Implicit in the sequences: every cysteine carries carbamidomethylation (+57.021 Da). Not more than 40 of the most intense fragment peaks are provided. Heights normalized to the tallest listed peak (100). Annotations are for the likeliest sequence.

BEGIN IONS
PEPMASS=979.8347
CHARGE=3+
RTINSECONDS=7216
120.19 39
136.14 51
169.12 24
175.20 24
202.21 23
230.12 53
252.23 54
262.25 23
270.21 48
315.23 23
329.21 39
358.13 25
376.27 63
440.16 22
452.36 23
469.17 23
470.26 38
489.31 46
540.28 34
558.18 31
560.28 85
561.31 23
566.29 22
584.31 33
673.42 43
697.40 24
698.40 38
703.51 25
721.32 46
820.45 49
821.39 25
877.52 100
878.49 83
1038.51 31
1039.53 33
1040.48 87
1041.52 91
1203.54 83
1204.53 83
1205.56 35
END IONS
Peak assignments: 175.20 -> y1 +R; 262.25 -> y2 +S; 376.27 -> y3 +N; 489.31 -> y4 +I; 560.28 -> y5 +A; 673.42 -> y6 +L; 820.45 -> y7 +F; 877.52 -> y8 +G; 1040.48 -> y9 +Y; 1203.54 -> y10 +Y; 230.12 -> b2 +TQ; 358.13 -> b3 +Q; 558.18 -> b5 +EA; 721.32 -> b6 +Y; 1038.51 -> b9 +VFA; 469.17 -> b4-H2O; 540.28 -> b5-H2O; 202.21 -> a2; 120.19 -> Imm-F; 136.14 -> Imm-Y; 561.31 -> y5 iso1; 821.39 -> y7 iso1
Ranking:
1. TQQEAYVFAPATLSNIYYGFLAINSR | 99%
Modifications: none
Calculated monoisotopic mass: 2936.4709 Da
Intensity explained: 58%
Backbone bonds with an ion: 15 of 25
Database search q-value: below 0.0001
Neutral mass: 2936.482 Da
Order not shown by the fragments: T1-Q2, E4-A5, V7-A9, P10-I16

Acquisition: The specimen is from Salmonella phage SPN3US. Experimental condition: material: cells; medium: M9CA medium with glucose. The digesting enzyme was trypsin. The experiment used Orbitrap Fusion Lumos as its mass spectrometer. Low-resolution MS/MS; allow 0.5 m/z on fragment masses.